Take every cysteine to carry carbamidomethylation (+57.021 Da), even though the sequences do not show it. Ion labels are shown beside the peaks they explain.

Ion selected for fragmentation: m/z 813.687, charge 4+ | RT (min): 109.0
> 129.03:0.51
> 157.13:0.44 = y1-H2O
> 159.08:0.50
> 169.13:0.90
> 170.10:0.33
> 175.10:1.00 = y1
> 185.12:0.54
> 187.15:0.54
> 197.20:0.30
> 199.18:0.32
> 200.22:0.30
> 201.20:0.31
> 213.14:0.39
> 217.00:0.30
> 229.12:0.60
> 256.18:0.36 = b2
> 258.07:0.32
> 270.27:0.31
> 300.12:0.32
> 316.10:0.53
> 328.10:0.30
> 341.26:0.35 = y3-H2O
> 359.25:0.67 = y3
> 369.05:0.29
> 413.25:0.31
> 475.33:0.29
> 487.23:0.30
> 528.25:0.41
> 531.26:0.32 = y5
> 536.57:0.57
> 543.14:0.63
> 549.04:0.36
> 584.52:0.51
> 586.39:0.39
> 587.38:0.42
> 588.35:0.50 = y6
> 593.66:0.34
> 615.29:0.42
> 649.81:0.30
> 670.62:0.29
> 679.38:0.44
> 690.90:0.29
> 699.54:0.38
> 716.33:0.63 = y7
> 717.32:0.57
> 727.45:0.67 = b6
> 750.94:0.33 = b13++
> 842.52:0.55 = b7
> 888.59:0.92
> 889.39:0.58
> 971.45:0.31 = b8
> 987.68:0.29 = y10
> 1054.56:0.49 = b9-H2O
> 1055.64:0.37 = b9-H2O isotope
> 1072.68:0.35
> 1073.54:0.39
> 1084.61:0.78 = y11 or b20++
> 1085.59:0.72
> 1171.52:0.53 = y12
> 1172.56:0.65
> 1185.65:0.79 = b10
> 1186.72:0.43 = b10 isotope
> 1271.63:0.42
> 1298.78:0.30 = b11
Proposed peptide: VRFPNLDETLISDLVLGVVSPVGDQGGDIAR [99%]
Modified residues: none
Formula: C143H235N39O47
Explained intensity: 35%
Observed mass: 3250.719 Da
Residues whose order the peaks leave open: V1-R2, F3-L6, T9-L10, S12-D13, L14-V19, S20-P21, V22-D24, G27-D28, I29-A30

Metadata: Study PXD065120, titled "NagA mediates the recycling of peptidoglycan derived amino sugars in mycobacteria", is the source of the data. The biological material was derived from Mycolicibacterium smegmatis. The sample: material: whole cells; medium: Middlebrook 7H9; time: mid-exponential phase (OD600 0.8); genotype: wild type. Protease used: trypsin. Spectrometer: Orbitrap Fusion. Fragment masses are of low resolution, good to about 0.5 m/z.